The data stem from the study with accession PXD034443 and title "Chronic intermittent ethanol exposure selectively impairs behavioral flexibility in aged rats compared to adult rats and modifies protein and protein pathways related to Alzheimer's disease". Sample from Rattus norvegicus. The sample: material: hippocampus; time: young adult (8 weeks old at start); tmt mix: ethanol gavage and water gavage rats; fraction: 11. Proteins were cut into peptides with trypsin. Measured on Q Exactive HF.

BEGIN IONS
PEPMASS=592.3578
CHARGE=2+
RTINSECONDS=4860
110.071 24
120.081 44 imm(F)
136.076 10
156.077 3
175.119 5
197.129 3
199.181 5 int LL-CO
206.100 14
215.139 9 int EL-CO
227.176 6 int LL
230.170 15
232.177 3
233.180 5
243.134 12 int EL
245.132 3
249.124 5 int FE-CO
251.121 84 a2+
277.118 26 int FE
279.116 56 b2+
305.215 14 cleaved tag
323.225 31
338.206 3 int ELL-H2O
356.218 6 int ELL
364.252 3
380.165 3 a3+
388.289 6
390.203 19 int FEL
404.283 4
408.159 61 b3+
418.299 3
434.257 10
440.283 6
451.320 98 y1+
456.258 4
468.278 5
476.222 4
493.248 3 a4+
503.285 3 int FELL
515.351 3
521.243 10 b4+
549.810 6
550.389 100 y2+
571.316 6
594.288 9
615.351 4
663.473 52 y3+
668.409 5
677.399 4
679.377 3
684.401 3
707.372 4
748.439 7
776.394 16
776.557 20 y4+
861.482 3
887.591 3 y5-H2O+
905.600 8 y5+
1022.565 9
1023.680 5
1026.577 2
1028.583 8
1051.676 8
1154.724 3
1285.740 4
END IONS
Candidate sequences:
* MFELLVK(tmtpro): 98%
Elemental formula: C50[13C]7H95N9[15N]2O13S
Bond coverage: 5 of 6
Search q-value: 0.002
Protein match: RAB11-binding protein RELCH (Relch, A0A8I5ZRA1)
Residues: 997-1003
Observed mass: 1182.701 Da
Residues the ladder does not order: M1-F2